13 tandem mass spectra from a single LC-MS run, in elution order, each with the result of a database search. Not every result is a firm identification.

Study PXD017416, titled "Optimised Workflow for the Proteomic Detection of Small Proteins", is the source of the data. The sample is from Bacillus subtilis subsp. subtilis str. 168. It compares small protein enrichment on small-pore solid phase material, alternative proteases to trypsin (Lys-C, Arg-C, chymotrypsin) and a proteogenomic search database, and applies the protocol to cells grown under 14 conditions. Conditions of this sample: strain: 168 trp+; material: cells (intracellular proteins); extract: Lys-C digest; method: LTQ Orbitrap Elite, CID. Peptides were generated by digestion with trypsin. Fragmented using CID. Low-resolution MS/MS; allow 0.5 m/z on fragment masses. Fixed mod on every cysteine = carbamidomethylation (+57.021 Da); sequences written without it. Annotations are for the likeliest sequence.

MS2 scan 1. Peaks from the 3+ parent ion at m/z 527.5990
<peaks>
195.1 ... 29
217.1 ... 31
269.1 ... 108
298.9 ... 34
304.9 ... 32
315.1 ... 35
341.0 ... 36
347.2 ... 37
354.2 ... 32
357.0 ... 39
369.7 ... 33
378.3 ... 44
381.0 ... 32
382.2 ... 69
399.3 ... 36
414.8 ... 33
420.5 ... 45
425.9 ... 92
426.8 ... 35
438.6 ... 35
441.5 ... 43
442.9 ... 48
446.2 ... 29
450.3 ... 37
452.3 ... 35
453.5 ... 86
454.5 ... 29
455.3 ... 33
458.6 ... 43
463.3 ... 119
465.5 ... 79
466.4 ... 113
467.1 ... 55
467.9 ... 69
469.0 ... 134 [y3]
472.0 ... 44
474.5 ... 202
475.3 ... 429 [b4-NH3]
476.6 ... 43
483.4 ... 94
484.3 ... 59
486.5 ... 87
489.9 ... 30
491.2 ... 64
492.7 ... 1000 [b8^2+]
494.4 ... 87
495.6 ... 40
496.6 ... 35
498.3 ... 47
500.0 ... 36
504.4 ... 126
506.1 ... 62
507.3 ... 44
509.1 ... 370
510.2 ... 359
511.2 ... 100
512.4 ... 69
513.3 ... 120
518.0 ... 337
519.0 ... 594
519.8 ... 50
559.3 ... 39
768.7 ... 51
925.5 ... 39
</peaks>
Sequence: KSYIYIDTGAMYR 60%; or none of these 40%

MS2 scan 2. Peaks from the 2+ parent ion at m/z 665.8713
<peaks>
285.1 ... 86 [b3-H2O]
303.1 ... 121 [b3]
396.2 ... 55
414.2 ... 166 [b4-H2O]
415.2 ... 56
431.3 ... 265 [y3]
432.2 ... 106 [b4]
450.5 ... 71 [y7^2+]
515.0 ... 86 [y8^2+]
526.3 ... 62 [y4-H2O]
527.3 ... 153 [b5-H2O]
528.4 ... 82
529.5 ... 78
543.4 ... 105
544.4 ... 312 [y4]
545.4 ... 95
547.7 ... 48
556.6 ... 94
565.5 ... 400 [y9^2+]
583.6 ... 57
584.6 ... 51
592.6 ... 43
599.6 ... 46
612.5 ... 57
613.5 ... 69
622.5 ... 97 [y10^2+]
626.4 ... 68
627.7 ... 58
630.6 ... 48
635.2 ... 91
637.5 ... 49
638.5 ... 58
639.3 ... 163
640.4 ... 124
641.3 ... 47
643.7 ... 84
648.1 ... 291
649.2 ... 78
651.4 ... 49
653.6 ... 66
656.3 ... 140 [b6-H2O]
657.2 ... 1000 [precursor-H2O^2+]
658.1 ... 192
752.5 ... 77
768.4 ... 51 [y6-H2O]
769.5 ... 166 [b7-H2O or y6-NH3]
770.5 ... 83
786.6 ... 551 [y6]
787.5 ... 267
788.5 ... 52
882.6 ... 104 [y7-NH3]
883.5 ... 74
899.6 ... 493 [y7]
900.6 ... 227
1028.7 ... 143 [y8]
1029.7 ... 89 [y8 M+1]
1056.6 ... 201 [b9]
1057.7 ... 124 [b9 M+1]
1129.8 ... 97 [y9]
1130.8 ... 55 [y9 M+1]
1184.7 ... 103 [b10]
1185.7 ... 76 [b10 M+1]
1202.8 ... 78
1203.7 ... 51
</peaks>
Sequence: SNTELELLRQK 99%
Modified residues: none
Chemical formula: C56H99N17O20
Protein match: Protein AroA(G) (aroA, P39912)
Residues: 2-12

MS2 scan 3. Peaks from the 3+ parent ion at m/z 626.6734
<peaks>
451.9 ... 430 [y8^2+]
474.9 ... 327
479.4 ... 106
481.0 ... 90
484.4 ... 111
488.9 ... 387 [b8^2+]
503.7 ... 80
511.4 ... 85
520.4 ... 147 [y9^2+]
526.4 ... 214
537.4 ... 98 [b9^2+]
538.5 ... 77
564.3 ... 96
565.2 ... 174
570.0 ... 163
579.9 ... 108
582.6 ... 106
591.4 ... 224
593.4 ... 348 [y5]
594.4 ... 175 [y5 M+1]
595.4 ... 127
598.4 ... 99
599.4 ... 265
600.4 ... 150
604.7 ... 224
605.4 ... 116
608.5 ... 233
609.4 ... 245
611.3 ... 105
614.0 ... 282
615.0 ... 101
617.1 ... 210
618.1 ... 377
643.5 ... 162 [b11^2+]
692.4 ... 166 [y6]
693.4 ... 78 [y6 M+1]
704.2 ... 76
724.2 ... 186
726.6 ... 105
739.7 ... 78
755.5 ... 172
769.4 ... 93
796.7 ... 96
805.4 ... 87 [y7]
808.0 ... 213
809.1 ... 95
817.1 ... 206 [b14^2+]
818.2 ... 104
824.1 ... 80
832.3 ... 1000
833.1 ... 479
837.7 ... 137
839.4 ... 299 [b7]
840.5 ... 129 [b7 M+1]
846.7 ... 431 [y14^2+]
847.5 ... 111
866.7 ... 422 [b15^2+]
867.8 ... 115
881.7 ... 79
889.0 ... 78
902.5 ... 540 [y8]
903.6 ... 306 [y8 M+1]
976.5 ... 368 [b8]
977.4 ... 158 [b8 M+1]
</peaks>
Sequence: SVDMIRHHPLVPSYVK 99%
Modified residues: none
Chemical formula: C85H136N24O22S
Protein match: Putative carbonic anhydrase-like protein YbcF (ybcF, O34823)
Residues: 127-142

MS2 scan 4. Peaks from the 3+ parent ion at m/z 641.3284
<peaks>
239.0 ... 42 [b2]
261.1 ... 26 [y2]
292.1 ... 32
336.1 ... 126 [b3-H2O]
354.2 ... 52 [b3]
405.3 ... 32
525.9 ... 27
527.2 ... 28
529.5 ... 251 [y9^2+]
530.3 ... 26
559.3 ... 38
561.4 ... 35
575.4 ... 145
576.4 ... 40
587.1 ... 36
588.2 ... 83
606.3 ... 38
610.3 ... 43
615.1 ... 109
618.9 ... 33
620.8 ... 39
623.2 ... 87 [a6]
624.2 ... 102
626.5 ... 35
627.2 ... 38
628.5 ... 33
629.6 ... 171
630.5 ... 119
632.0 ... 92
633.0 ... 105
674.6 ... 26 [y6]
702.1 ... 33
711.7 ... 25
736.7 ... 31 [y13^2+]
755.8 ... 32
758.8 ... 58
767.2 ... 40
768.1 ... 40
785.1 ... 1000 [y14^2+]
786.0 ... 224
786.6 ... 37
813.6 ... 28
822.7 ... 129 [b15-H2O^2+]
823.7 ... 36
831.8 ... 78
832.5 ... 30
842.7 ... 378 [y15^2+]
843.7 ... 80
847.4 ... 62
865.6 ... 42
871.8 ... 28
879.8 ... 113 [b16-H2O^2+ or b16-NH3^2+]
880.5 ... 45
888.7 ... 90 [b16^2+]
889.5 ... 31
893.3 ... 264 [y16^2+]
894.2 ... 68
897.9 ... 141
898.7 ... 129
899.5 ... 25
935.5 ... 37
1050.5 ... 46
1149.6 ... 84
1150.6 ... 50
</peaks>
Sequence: HTDPAEVDNIRTALQNK 99%
Modified residues: none
Chemical formula: C80H132N26O29
Protein match: Blue-light photoreceptor (pfyP, O34627)
Residues: 69-85

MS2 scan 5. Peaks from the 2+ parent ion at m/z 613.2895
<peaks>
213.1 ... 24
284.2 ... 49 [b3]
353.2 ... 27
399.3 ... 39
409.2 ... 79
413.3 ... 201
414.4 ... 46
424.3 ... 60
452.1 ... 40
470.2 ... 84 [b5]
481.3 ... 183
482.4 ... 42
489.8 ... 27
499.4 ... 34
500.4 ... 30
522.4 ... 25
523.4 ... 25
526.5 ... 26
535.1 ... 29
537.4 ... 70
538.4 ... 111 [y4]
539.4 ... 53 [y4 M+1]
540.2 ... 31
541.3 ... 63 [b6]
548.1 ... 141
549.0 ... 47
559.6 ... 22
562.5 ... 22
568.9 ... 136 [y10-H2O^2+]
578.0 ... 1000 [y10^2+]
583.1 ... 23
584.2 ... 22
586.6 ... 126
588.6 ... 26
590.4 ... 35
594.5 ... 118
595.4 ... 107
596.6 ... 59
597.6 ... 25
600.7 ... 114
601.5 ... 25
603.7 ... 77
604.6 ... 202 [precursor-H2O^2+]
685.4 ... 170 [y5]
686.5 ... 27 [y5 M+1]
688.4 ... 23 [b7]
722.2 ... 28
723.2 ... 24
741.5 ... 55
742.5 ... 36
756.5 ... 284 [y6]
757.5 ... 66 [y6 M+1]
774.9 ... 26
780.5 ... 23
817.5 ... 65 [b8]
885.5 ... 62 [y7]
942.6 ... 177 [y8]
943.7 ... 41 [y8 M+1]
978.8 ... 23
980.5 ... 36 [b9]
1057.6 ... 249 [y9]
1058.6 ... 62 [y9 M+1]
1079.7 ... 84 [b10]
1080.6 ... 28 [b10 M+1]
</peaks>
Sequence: APDGEAFEYVK 99%
Modified residues: none
Chemical formula: C56H80N12O19
Protein match: Manganese catalase (ydbD, P80878)
Residues: 237-247

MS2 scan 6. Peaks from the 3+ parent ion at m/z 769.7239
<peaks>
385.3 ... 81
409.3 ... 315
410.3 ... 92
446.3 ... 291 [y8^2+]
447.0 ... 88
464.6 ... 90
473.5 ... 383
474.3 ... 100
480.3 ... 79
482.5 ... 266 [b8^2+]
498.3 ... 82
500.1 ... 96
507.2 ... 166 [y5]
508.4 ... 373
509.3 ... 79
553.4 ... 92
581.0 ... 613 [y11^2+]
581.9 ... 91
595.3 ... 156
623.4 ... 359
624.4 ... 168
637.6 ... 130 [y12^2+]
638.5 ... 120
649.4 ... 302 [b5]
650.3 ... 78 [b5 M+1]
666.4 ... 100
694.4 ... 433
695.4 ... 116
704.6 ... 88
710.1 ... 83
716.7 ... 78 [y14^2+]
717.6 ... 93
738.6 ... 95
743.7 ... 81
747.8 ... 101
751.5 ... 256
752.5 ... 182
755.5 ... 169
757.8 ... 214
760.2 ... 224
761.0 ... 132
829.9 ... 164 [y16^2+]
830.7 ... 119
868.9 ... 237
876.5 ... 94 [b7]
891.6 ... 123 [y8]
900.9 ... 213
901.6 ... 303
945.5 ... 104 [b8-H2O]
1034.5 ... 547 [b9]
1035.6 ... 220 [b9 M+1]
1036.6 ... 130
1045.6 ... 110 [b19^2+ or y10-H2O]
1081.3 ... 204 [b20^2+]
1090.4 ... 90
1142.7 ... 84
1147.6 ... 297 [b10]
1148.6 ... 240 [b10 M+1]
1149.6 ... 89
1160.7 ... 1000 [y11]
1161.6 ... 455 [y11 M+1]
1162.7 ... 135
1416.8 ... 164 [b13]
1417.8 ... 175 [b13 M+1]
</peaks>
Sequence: RFETDLNSAIPGDIRDTSTAK 90%
Modified residues: none
Chemical formula: C97H159N29O36
Protein match: Beta-lactamase (penP, P39824)
Residues: 181-201

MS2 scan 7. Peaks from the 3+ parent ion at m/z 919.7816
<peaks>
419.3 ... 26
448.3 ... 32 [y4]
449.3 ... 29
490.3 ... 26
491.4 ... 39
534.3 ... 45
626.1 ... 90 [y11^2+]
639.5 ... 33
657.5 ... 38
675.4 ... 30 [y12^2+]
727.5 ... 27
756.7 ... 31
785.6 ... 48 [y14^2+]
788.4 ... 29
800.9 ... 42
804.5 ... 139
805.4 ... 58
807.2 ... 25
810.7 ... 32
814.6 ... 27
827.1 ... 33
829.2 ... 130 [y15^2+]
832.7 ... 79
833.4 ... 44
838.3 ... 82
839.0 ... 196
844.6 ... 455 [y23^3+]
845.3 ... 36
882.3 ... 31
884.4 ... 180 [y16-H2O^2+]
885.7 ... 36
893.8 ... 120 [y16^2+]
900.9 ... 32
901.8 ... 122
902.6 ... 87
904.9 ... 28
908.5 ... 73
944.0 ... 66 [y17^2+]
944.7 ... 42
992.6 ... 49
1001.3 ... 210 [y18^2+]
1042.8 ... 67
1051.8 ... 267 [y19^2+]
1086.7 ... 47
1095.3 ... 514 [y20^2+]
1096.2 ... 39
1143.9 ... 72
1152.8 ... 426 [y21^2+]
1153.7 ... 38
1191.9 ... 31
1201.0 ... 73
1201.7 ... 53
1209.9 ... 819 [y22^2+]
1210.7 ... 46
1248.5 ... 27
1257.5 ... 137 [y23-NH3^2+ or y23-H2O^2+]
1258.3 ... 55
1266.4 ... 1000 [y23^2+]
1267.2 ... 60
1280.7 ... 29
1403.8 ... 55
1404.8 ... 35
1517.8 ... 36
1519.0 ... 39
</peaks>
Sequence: LILNDSTNTESGYVSNQTRTDLMGK 99%
Modified residues: none
Chemical formula: C114H189N33O44S
Protein match: Membrane protein NfeD1b (nfeD1, P54465)
Residues: 362-386

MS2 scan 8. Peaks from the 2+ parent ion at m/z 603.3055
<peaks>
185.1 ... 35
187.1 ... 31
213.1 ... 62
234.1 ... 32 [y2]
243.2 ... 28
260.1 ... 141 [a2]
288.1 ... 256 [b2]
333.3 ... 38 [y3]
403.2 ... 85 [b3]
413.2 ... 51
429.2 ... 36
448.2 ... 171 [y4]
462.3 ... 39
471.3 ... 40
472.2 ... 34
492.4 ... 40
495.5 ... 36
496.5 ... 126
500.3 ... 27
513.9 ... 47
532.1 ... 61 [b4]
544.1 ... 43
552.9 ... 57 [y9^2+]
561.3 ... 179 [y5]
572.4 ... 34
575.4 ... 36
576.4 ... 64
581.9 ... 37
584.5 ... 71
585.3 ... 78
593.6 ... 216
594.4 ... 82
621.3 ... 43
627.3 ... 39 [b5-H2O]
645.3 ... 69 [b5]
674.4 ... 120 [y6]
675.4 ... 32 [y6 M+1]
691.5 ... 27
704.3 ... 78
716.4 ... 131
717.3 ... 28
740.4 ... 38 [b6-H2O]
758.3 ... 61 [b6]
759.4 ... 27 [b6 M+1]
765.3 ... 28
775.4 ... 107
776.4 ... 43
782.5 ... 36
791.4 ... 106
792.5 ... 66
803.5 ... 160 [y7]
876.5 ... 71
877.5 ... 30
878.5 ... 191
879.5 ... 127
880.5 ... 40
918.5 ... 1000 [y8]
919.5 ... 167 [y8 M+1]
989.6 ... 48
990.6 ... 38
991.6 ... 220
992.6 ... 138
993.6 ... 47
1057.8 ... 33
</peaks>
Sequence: TWDELIDVSK 99%
Modified residues: none
Chemical formula: C54H84N12O19
Protein match: Uncharacterized ABC transporter extracellular-binding protein YurO (yurO, O32156)
Residues: 169-178

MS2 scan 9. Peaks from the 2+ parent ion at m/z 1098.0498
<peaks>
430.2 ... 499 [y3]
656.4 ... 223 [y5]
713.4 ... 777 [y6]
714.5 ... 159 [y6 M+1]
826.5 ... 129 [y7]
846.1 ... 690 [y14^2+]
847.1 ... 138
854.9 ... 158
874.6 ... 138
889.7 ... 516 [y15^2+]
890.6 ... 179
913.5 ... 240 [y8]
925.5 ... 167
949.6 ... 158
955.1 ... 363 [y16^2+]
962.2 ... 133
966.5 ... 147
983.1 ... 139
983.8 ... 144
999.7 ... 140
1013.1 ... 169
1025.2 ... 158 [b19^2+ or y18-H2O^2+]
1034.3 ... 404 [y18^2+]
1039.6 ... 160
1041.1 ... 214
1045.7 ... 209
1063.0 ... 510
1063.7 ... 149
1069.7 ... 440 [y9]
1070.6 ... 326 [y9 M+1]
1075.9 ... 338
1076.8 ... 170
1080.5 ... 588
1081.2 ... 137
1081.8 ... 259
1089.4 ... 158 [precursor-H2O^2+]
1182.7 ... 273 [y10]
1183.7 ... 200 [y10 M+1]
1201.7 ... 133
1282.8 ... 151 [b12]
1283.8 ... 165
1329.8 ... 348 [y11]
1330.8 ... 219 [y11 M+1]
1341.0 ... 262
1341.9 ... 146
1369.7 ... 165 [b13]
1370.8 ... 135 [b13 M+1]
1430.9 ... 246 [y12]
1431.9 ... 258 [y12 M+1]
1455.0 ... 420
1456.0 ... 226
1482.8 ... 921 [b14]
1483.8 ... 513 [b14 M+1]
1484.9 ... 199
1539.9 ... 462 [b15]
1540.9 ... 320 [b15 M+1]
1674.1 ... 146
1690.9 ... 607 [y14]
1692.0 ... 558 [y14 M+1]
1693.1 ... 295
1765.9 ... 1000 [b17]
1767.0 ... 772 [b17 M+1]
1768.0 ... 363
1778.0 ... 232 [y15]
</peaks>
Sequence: GAGTMSPYTFLRSIGPEPWK 99%
Modified residues: none
Chemical formula: C101H151N25O28S
Protein match: Glycine--tRNA ligase alpha subunit (glyQ, P54380)
Residues: 30-49

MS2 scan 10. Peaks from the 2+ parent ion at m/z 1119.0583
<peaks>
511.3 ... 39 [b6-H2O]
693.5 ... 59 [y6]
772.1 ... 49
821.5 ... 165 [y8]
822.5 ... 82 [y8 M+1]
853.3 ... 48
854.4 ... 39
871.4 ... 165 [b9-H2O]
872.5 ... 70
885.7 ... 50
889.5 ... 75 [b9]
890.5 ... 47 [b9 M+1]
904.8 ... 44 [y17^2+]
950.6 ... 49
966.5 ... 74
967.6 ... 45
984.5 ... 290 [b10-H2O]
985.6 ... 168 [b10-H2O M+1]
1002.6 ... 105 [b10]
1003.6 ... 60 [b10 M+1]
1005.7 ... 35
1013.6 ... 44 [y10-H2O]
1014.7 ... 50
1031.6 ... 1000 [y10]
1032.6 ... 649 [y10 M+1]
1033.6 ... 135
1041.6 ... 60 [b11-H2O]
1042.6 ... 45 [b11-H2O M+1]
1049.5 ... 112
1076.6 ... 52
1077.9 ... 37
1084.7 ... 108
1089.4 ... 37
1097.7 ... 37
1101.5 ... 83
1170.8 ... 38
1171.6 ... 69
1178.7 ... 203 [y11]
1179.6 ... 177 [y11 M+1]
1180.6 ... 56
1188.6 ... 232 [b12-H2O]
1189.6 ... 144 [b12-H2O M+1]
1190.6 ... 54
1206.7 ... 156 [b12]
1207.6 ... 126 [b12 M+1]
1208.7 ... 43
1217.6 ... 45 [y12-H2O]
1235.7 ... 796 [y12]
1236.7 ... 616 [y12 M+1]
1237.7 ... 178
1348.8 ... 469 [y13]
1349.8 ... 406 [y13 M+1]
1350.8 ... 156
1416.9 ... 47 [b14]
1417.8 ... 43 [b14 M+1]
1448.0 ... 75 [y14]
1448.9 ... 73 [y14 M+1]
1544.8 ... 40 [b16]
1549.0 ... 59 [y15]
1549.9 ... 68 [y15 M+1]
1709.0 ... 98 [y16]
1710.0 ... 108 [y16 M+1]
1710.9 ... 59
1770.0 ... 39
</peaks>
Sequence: GTGVDVCTVIGFPLGANTTETK 90%
Modified residues: only the fixed ones
Chemical formula: C96H157N25O34S
Protein match: Deoxyribose-phosphate aldolase (deoC, P39121)
Residues: 52-73

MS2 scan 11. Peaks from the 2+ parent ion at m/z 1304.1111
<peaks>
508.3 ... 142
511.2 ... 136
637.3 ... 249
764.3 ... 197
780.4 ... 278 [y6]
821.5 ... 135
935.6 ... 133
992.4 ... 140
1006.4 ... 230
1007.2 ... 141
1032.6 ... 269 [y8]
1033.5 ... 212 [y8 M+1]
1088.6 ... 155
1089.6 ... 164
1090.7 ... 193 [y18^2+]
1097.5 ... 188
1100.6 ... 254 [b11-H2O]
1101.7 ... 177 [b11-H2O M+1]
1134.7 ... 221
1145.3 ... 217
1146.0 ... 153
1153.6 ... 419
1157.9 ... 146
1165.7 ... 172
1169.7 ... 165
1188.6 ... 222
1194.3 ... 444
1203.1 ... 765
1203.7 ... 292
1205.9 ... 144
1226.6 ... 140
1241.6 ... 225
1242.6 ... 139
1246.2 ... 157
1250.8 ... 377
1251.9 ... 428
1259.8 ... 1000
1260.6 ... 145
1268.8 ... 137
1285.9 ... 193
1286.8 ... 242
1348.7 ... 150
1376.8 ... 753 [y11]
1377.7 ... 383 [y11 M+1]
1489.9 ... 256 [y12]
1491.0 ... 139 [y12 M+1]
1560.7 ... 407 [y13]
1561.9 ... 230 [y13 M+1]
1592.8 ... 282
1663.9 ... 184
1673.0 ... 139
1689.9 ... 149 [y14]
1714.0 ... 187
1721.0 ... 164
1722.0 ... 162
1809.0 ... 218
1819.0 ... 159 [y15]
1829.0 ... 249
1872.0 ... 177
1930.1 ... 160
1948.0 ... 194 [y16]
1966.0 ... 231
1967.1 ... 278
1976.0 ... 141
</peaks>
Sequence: GVTVAMTEEEAIACLHDFLEDEK 90%
Modified residues: only the fixed ones
Chemical formula: C111H175N27O41S2
Protein match: Phosphoribosylamine--glycine ligase (purD, P12039)
Residues: 152-174

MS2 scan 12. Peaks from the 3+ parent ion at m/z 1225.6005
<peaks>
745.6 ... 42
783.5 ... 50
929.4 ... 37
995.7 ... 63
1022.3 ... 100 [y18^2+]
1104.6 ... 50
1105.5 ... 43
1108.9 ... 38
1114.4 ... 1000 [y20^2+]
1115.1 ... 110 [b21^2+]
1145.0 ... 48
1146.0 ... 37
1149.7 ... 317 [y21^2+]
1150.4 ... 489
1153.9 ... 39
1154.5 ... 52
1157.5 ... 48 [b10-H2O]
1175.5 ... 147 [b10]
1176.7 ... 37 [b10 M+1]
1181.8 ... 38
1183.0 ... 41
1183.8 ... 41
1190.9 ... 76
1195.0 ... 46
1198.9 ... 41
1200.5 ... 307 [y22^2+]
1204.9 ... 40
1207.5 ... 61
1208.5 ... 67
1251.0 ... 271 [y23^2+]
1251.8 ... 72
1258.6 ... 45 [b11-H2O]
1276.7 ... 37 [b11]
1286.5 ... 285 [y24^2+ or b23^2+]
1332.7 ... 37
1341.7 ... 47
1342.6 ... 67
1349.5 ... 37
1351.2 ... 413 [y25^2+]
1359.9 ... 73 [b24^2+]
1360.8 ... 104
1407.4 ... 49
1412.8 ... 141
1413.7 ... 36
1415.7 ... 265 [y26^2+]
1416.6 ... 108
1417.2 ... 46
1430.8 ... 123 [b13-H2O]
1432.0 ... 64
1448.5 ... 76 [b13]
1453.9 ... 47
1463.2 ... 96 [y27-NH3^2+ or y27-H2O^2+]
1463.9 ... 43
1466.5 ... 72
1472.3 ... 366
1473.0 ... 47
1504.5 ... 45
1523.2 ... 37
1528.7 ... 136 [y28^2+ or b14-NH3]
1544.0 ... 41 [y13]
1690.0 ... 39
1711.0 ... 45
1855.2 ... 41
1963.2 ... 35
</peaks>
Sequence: EEMTEILEEATTAPSSVNAQPWRFLVIDSPEGK 90%
Modified residues: none
Chemical formula: C161H252N40O56S
Protein match: Putative NAD(P)H nitroreductase YdgI (ydgI, P96707)
Residues: 29-61

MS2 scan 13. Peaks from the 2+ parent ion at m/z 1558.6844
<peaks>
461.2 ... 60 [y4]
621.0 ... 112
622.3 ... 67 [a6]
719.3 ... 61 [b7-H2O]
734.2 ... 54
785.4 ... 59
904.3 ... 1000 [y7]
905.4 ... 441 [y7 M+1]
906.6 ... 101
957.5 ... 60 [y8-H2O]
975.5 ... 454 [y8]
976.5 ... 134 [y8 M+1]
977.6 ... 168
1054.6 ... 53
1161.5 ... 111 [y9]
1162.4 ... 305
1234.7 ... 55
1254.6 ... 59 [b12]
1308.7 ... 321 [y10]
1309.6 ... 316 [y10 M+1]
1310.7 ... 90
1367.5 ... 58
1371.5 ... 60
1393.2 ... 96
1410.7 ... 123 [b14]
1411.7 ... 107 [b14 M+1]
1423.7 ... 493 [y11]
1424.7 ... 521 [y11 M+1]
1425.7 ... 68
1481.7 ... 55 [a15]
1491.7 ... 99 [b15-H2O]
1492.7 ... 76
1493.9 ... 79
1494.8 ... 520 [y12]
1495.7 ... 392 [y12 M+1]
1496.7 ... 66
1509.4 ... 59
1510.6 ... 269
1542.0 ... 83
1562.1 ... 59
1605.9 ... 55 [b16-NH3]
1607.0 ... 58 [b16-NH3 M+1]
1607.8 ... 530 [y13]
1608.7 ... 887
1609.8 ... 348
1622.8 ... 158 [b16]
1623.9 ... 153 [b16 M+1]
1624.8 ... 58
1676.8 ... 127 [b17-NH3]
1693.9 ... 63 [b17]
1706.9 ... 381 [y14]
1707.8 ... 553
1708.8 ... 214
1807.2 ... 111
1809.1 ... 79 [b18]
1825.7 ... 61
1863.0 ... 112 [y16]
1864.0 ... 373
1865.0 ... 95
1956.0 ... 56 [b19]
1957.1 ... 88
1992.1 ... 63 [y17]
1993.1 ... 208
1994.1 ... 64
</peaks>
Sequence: ATDQSFSAETSEGVVLADFWAPWCGPCK 90%
Modified residues: only the fixed ones
Chemical formula: C138H198N34O45S2
Protein match: Thioredoxin (trxA, P14949)
Residues: 6-33